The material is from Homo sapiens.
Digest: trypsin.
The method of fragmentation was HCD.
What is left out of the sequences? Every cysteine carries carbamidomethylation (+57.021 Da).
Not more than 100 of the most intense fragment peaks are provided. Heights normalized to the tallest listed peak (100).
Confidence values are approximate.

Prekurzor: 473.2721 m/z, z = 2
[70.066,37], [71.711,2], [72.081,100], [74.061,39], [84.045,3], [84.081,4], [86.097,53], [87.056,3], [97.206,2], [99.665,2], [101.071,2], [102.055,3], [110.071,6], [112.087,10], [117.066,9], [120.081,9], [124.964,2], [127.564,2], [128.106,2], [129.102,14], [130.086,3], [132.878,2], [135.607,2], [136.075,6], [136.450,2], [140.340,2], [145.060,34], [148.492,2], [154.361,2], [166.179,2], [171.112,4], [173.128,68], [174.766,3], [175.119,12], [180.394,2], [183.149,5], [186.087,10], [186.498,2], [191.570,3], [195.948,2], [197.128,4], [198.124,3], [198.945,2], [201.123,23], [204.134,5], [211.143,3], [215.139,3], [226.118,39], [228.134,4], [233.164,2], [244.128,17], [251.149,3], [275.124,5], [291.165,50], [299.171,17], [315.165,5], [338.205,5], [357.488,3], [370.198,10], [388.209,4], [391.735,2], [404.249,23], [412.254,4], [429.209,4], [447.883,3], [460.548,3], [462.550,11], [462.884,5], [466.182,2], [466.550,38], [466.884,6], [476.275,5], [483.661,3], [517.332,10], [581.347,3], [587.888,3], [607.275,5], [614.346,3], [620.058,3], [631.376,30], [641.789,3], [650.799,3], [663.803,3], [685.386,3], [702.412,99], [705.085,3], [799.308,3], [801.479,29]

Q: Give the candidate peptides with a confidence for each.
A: [+43.0058]-TVANLLSGK - 99%

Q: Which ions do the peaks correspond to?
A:
m/z 204.134: y2
m/z 291.165: y3
m/z 404.249: y4
m/z 517.332: y5
m/z 631.376: y6
m/z 702.412: y7
m/z 801.479: y8
m/z 145.060: b1
m/z 244.128: b2
m/z 315.165: b3
m/z 429.209: b4
m/z 129.102: y1-H2O
m/z 130.086: y1-NH3
m/z 614.346: y6-NH3
m/z 685.386: y7-NH3
m/z 226.118: b2-H2O
m/z 117.066: a1
m/z 171.112: VA internal
m/z 173.128: LS-CO internal
m/z 186.087: AN internal
m/z 201.123: LS internal
m/z 228.134: NL internal
m/z 299.171: ANL internal
m/z 412.254: ANLL internal
m/z 72.081: imm(V)
m/z 74.061: imm(T)
m/z 84.081: imm(K-NH3)
m/z 86.097: imm(L/I)
m/z 87.056: imm(N)

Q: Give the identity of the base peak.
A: The ion observed at m/z 72.081 is imm(V). It represents the immonium ion of valine.